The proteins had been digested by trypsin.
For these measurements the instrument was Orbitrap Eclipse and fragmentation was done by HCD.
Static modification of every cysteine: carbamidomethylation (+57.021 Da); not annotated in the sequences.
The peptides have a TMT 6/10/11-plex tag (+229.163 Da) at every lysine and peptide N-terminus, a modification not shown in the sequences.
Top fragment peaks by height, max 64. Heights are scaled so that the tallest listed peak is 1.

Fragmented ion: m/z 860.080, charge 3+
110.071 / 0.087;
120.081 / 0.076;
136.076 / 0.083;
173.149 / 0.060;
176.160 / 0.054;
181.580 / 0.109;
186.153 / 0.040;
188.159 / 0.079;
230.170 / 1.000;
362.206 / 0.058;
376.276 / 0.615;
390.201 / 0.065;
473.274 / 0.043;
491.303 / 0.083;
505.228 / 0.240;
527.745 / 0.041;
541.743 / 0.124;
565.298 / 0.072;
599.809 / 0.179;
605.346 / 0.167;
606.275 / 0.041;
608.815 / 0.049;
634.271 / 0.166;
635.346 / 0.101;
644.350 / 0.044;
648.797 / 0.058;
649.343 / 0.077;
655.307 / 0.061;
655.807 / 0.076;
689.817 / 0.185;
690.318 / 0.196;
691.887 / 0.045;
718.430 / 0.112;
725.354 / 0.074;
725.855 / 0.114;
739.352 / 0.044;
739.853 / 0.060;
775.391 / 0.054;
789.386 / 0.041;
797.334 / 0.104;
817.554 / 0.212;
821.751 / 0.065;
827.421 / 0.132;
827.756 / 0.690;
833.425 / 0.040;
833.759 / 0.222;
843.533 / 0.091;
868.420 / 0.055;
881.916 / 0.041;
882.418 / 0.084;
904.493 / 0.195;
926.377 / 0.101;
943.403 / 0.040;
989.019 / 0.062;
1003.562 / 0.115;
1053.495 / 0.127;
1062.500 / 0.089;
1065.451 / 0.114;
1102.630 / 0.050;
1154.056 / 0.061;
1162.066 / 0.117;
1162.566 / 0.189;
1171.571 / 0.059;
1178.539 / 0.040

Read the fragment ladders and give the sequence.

The neutral mass calculated from the precursor m/z 860.080 and charge 3+ is 2577.218 Da.

Start at 19.018 (water plus a proton) and follow the y series from the C-terminus:
y1 376.276: +357.258 = K(+229.16)
y2 491.303: +115.027 = D
y3 605.346: +114.043 = N
y4 718.430: +113.084 = L/I
y(n) 904.493: +186.063 = a gap that fits W, or A + D, or E + G (order open)
y(n) 1003.562: +99.069 = V
y(n) 1102.630: +99.068 = V
Remaining mass between the last y ion and MH+: 1475.60 = a gap of unknown composition

b series, N-terminal residue first, counted from a proton (1.007):
b1 390.201: +389.194 = C(+57.02) with the terminal +229.16
b2 505.228: +115.027 = D
b3 634.271: +129.043 = E
b4 797.334: +163.063 = Y
b5 926.377: +129.043 = E

From b 926.377, y 1102.630 and the neutral mass: 550.23 = a gap of unknown composition

Putting the steps together: CDEYE{550.23}VV{186.063}LNDK. This is not a full sequence. I and L are not distinguished.

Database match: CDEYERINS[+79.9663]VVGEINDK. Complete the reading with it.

- RINS[+79.9663]: calculated 550.226, observed 550.23
- GE: calculated 186.064, observed 186.063
Its calculated mass is 2577.219 Da, and the precursor gives 2577.218.

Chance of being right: 99%
Labelled peaks:
ion	m/z
y(1)	376.276
y(2)	491.303
y(3)	605.346
y(4)	718.430
y(6)	904.493
y(7)	1003.562
y(8)	1102.630
b(1)	390.201
b(2)	505.228
b(3)	634.271
b(4)	797.334
b(5)	926.377
b(6)(2+)	541.743
b(8)(2+)	655.307
b(6)-17	1065.451
b(7)-17	1178.539
b(9)-98(2+)	689.817
b(10)-98(2+)	739.352
b(13)-98(2+)	881.916
a(1)	362.206
a(3)	606.275
p-98(3+)	827.421
imm Y	136.076
cleaved tag	230.170
b(8)(2+) 13C	655.807
b(9)-98(2+) 13C	690.318
b(10)-98(2+) 13C	739.853
b(13)-98(2+) 13C	882.418